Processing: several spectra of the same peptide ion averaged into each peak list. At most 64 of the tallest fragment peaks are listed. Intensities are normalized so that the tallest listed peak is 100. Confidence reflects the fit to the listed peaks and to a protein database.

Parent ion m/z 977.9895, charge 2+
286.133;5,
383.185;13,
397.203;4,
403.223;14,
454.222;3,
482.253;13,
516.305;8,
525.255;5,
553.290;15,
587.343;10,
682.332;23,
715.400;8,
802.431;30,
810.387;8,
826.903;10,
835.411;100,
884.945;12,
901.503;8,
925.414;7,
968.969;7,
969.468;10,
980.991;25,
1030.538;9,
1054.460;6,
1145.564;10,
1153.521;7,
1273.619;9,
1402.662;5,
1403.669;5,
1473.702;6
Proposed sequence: ADVPVAEQDEVSQALLDR [99%]
Calculated mass: 1953.9643 Da | Order not shown by the fragments: A1-D2, L16-R18
Fragment ions: 835.41: y15 2+, 802.43: y7, 682.33: b7, 553.29: b6, 403.22: y3, 482.25: b5, 383.19: b4, 884.95: y16 2+, 1145.56: y10, 587.34: y5, 969.47: parent-NH3 2+, 826.90: y15-NH3 2+, 1273.62: y11, 1030.54: y9, 810.39: b8, 715.40: y6, 516.31: y4, 901.50: y8, 968.97: parent-H2O 2+, 925.41: b9, 1153.52: b11, 1054.46: b10, 1473.70: y13, 1403.67: y12 iso1, 286.13: b3, 1402.66: y12, 525.26: internal PVAEQ, 397.20: internal PVAE

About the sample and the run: Origin (species): Zea mays. For these spectra the fragmentation method was CID.